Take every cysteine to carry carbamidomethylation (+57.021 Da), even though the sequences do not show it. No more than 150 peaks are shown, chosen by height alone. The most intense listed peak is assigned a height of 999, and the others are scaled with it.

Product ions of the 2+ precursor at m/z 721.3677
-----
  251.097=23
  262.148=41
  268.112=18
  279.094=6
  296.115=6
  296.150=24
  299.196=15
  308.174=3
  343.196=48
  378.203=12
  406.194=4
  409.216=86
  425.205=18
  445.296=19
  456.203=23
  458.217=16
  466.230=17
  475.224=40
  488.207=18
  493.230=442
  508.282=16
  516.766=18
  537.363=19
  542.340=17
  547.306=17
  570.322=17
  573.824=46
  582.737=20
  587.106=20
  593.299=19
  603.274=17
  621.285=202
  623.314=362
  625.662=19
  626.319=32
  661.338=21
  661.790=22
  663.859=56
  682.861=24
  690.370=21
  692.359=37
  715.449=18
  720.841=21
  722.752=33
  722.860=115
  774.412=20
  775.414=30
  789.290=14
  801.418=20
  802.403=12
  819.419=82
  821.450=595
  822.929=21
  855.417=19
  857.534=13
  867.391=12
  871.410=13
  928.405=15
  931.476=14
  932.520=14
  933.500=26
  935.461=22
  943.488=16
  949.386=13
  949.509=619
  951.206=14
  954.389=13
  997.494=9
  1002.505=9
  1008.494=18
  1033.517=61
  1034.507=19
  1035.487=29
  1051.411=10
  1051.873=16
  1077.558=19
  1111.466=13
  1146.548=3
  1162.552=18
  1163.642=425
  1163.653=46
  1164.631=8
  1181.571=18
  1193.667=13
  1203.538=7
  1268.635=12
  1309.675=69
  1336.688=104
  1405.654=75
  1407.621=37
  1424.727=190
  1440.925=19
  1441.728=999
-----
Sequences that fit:
- DYK(+86.04)QVVDVFSR (fairly confident, 90%)
Mods: hydroxyisobutyrylation on K3
Calculated monoisotopic mass: 1440.7249 Da
Explained intensity: 71%
Backbone bonds with an ion: 8 of 10
From protein: N-acetyltransferase 8 (Nat8, Q9JIY7)
Protein positions: 13-23
Species: Mus musculus
Observed mass: 1440.721 Da
Fragment matches:
* 251.097 = a2
* 262.148 = y2
* 279.094 = b2
* 343.196 = internal K(+86.04)Q
* 378.203 = internal YK(+86.04)
* 409.216 = y3
* 475.224 = b3-H2O
* 493.230 = b3
* 508.282 = y4
* 603.274 = b4-H2O
* 621.285 = b4
* 623.314 = y5
* 663.859 = y10²⁺
* 801.418 = b6-H2O
* 802.403 = b6-NH3
* 819.419 = b6
* 821.450 = y7
* 949.509 = y8
* 1033.517 = b8
* 1163.642 = y9
* 1309.675 = y10-NH3
* 1441.728 = precursor

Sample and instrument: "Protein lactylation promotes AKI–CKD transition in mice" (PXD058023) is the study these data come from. Biological source: Mus musculus. The sample: material: kidney. Proteolysis: trypsin. Instrument for these spectra: timsTOF Pro. Fragment m/z values are singly charged equivalents where a charge could be assigned, and as recorded otherwise.